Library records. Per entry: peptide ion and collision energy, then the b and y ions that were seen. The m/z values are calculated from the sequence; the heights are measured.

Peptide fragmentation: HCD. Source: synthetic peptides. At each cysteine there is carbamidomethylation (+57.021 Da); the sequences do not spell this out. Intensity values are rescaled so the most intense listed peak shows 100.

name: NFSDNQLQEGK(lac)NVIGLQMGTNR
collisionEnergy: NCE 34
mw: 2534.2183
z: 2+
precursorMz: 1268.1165
productMz: [175.119, 447.231, 706.330, 876.436, 989.520, 1202.631, 1459.769, 1588.811]
rel: [35, 29, 33, 100, 56, 33, 52, 27]
label: ["y1", "y4", "y6", "y8", "y9", "y11", "y13", "y14"]

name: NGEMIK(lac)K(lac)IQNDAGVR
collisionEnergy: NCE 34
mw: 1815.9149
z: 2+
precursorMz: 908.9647
productMz: [175.119, 331.209, 402.246, 517.273, 631.316, 759.374, 851.943, 872.458, 1072.575, 1272.691, 1300.657, 1385.775]
rel: [97, 16, 45, 18, 22, 77, 9, 77, 95, 100, 11, 20]
label: ["y1", "y3", "y4", "y5", "y6", "y7", "y14++", "y8", "y9", "y10", "b10", "y11"]

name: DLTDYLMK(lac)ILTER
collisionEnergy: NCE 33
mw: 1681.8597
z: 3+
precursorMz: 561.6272
productMz: [175.119, 229.118, 304.162, 330.166, 405.209, 416.250, 445.193, 481.771, 518.293, 608.256, 631.377, 721.340, 831.493, 852.381, 962.534, 1052.497, 1075.618, 1238.681]
rel: [36, 25, 12, 4, 53, 4, 6, 4, 100, 12, 84, 12, 46, 4, 41, 3, 15, 3]
label: ["y1", "b2", "y2", "b3", "y3", "y6++", "b4", "y7++", "y4", "b5", "y5", "b6", "y6", "b7", "y7", "b8", "y8", "y9"]

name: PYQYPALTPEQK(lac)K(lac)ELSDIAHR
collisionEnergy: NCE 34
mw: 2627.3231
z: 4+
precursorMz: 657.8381
productMz: [156.593, 175.119, 248.653, 261.123, 306.167, 312.178, 349.683, 383.215, 389.182, 406.225, 470.746, 496.299, 552.245, 565.628, 570.804, 599.311, 611.326, 649.298, 670.862, 673.342, 698.358, 720.335, 734.891, 744.872, 799.413, 811.442, 833.419, 847.939, 898.463, 934.467, 940.485, 1009.509, 1140.601, 1340.717, 1468.775, 1597.818]
rel: [2, 35, 2, 19, 2, 19, 7, 37, 62, 3, 2, 41, 63, 13, 4, 3, 29, 4, 7, 4, 74, 75, 6, 3, 7, 42, 28, 100, 15, 6, 51, 10, 42, 19, 5, 2]
label: ["y2++", "y1", "y4++", "b2", "y5++", "y2", "y6++", "y3", "b3", "y7++", "y8++", "y4", "b4", "y13+++", "y9++", "y14+++", "y5", "b5", "y10++", "b16+++", "y6", "b6", "y11++", "b12++", "y12++", "y7", "b7", "y13++", "y14++", "b8", "y8", "b16++", "y9", "y10", "y11", "y12"]

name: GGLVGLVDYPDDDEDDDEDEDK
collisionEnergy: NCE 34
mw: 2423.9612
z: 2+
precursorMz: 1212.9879
productMz: [115.050, 147.113, 228.134, 327.203, 384.224, 391.182, 497.308, 506.209, 635.252, 750.279, 776.258, 865.306, 980.333, 1109.375, 1224.402, 1339.429, 1551.509, 1714.572]
rel: [5, 14, 100, 21, 44, 13, 39, 41, 46, 48, 13, 29, 29, 28, 13, 30, 80, 14]
label: ["b2", "y1", "b3", "b4", "b5", "y3", "b6", "y4", "y5", "y6", "y13++", "y7", "y8", "y9", "y10", "y11", "y13", "y14"]

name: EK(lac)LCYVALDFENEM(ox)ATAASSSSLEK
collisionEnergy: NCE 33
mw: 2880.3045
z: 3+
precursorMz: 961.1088
productMz: [147.113, 330.166, 383.676, 650.336, 737.368, 808.405, 865.412, 879.442, 936.450, 980.490, 1051.527, 1198.562, 1327.605]
rel: [60, 33, 43, 40, 72, 100, 100, 88, 88, 81, 54, 33, 44]
label: ["y1", "b2", "b5++", "y6", "y7", "y8", "b6", "y9", "b7", "y10", "y11", "y12", "y13"]

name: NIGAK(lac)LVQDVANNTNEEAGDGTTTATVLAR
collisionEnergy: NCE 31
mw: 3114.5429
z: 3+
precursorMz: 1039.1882
productMz: [175.119, 228.134, 246.156, 285.156, 356.193, 359.240, 458.309, 556.309, 559.356, 591.330, 630.393, 669.393, 731.441, 768.461, 832.489, 877.439, 990.558, 1063.503, 1110.615, 1162.606, 1233.643, 1362.686, 1444.715, 1605.771]
rel: [100, 20, 11, 10, 38, 19, 20, 19, 3, 2, 15, 11, 9, 14, 17, 2, 29, 6, 2, 33, 6, 6, 2, 3]
label: ["y1", "b2", "y2", "b3", "b4", "y3", "y4", "b5", "y5", "b11++", "y6", "b6", "y7", "b7", "y8", "b16++", "y10", "b20++", "b10", "y12", "y13", "y14", "y28++", "y16"]

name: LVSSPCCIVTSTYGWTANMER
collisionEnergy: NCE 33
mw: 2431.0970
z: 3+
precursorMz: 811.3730
productMz: [175.119, 213.160, 300.192, 304.162, 435.202, 549.245, 620.282, 721.330, 804.338, 907.409, 917.422, 964.431, 1016.490, 1127.494, 1228.542, 1315.574, 1416.621]
rel: [64, 32, 13, 4, 7, 14, 40, 59, 14, 33, 9, 100, 7, 26, 13, 12, 15]
label: ["y1", "b2", "b3", "y2", "y3", "y4", "y5", "y6", "b7", "y7", "b8", "y8", "b9", "y9", "y10", "y11", "y12"]

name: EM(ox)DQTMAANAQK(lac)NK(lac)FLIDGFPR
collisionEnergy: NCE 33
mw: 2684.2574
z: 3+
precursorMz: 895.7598
productMz: [175.119, 272.172, 476.262, 591.289, 704.373, 817.457, 964.525, 1079.413, 1164.641, 1278.684, 1478.800]
rel: [29, 49, 100, 59, 63, 73, 97, 12, 28, 43, 20]
label: ["y1", "y2", "y4", "y5", "y6", "y7", "y8", "b10", "y9", "y10", "y11"]